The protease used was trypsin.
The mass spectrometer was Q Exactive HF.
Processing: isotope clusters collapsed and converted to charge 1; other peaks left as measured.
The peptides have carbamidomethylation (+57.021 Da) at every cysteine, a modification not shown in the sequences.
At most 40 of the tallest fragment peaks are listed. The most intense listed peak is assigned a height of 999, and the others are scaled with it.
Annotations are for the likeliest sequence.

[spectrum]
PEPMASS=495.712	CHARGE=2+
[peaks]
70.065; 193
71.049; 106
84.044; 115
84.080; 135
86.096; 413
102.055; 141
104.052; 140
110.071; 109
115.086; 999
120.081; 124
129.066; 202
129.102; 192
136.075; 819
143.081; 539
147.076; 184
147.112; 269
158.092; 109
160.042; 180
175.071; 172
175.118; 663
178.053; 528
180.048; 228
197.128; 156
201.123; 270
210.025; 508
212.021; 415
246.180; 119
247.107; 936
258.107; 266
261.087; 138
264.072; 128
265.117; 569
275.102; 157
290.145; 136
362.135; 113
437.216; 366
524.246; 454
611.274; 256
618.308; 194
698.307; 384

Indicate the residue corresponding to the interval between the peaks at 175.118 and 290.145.
The step is 115.027; aspartate (D) has residue mass 115.027 and matches it.

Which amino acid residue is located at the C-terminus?
Arginine, R.

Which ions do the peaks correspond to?
y1 +R = 175.118, y2 +D = 290.145, y3 +F = 437.216, y4 +S = 524.246, y5 +S = 611.274, y6 +S = 698.307, y1-NH3 = 158.092, b2-H2O = 275.102, b3-H2O = 362.135, a1 = 102.055, a2 = 265.117, Imm-E-H2O = 84.044, Imm-F = 120.081, Imm-Y = 136.075

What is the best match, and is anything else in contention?
EYSSSFDR - 99%

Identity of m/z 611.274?
That peak, m/z 611.274, is y5: the last 5 residues (SSFDR), charge 1+.